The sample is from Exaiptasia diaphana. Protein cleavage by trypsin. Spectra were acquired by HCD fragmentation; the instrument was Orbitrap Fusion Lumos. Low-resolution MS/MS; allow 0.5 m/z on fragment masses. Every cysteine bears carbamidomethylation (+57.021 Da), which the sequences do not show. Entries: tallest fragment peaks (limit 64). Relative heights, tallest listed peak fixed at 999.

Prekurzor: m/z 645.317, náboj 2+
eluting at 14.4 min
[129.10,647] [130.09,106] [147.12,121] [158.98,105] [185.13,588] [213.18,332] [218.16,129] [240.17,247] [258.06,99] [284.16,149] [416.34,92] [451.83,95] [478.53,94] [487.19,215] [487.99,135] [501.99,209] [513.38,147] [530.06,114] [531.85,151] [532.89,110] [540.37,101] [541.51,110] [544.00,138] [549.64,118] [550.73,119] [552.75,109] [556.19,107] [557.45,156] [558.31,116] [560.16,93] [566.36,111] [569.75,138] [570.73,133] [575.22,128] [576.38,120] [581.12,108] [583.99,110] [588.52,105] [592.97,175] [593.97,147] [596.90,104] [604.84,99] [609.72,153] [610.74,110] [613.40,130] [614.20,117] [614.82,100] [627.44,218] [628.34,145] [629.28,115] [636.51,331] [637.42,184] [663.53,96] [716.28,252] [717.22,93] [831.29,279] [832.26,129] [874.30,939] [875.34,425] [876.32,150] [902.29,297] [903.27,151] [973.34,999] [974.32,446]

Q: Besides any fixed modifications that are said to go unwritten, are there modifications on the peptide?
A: Modifications to report: none.

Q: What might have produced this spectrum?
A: ASEKPSDEEVAK, confident, 99%

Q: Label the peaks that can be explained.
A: y1-H2O at 129.10, y1 at 147.12, b2 at 158.98, y2 at 218.16, b4 at 416.34, y9++ at 501.99, b5 at 513.38, y10++ at 566.36, y5 at 575.22, y11++ at 609.72, p-H2O++ at 636.51, y8 at 874.30, y8 isotope at 875.34, b9 at 973.34, b9 isotope at 974.32

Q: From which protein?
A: Glycosyl hydrolase family 13 catalytic domain-containing protein (A0A913XXK1), residues 26 to 37.

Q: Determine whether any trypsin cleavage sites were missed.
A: It has none.